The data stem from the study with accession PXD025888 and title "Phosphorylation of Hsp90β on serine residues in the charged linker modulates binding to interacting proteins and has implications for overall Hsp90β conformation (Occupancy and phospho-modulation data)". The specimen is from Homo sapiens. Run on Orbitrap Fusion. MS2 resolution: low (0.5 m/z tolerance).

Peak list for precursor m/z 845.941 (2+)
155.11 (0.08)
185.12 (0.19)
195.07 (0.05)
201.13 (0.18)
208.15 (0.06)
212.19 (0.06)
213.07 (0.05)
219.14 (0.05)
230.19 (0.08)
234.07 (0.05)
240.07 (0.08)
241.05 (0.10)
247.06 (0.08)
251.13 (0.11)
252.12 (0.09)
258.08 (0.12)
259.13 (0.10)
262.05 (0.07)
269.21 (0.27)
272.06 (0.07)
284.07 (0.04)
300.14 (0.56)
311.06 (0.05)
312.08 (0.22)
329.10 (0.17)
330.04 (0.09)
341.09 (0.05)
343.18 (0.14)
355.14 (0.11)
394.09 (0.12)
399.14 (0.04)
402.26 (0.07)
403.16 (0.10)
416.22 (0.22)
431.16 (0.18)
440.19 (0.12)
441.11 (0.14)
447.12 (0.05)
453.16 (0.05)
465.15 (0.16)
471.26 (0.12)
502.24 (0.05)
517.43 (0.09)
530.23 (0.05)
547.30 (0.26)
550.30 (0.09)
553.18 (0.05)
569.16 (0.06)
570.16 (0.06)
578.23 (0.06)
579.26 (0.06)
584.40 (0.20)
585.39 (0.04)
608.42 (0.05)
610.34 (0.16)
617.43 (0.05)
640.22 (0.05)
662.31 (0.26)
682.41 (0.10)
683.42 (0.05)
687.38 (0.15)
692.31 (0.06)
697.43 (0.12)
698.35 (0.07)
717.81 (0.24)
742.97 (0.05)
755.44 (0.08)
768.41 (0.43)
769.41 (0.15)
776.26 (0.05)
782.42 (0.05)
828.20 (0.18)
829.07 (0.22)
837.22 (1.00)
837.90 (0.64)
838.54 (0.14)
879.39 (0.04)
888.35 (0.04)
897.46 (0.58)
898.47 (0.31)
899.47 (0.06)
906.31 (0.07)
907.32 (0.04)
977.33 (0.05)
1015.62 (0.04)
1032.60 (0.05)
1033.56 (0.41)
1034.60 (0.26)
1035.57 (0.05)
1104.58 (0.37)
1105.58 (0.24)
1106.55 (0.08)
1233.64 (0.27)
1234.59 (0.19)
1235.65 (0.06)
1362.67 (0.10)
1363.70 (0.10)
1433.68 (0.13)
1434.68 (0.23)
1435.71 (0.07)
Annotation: 185.12 y1 | 272.06 y2 | 343.18 y3 | 471.26 y4 | 584.40 y5 | 697.43 y6 | 768.41 y7 | 897.46 y8 | 1033.56 y9 | 517.43 y9 2+ | 1104.58 y10 | 1233.64 y11 | 617.43 y11 2+ | 1362.67 y12 | 1433.68 y13 | 717.81 y13 2+ | 258.08 b2 | 329.10 b3 | 453.16 y4-H2O | 879.39 y8-H2O | 1015.62 y9-H2O | 240.07 b2-H2O | 241.05 b2-NH3 | 311.06 b3-H2O | 312.08 b3-NH3 | 441.11 b4-NH3 | 569.16 b5-H2O | 640.22 b6-H2O | 776.26 b7-H2O | 906.31 b8-NH3 | 977.33 b9-NH3 | 230.19 a2 | 440.19 b4-H2O or y8-H2O 2+ | 837.22 parent-H2O 2+ | 837.90 parent-NH3 2+ | 585.39 y5 iso1 | 769.41 y7 iso1 | 898.47 y8 iso1 | 907.32 b8-NH3 iso1 | 1034.60 y9 iso1 | 1105.58 y10 iso1 | 1234.59 y11 iso1 | 1363.70 y12 iso1
ID: QEAEEAK[+8.0142]EALLQASR[+10.0083], high, 99%
Mods: a heavy SILAC label on K7 and a heavy SILAC label on R15
Calculated monoisotopic mass: 1689.8652 Da
Explained intensity: 57%
Backbone bonds with an ion: 13 of 14
Protein's organism: Homo sapiens
Observed mass: 1689.867 Da